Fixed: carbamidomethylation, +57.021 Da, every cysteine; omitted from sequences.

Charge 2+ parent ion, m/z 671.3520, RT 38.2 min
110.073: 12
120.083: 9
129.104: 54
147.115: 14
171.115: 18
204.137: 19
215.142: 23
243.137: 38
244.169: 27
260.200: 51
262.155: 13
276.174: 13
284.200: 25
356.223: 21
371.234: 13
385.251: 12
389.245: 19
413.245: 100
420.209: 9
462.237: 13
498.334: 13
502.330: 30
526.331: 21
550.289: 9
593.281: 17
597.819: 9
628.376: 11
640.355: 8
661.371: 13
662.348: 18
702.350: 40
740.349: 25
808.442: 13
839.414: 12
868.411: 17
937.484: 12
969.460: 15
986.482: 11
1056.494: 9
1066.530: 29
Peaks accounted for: 110.073 -> H immonium, 120.083 -> F immonium, 129.104 -> y_1-H2O, 147.115 -> y_1, 204.137 -> y_2, 215.142 -> a_2, 243.137 -> b_2, 356.223 -> b_3, 550.289 -> y_10++, 597.819 -> y_11-H2O++, 640.355 -> b_5, 662.348 -> prec-H2O++, 702.350 -> y_7, 839.414 -> y_8, 969.460 -> y_9-NH3, 986.482 -> y_9
Possible identities:
1. EILFHPNATDGK [99%]
Formula: C60H92N16O19
Calculated monoisotopic mass: 1340.6725 Da
Intensity explained: 37%
Bond coverage: 6 of 11
Observed mass: 1340.689 Da
Order not fixed by the main ion series: E1-I2, P6-D10
Another precursor seems to contribute: LGNSTQFMAESR [z=2] - 171.115 -> b_2, 262.155 -> y_2, 462.237 -> y_4, 593.281 -> y_5, 740.349 -> y_6, 868.411 -> y_7, 1056.494 -> y_9

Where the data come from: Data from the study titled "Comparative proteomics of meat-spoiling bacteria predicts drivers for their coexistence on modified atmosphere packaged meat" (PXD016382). Sample conditions: material: bacterial cells; medium: meat simulation medium; time: exponential growth phase. The proteins had been digested by trypsin. Spectra were recorded on Q Exactive HF-X using HCD fragmentation.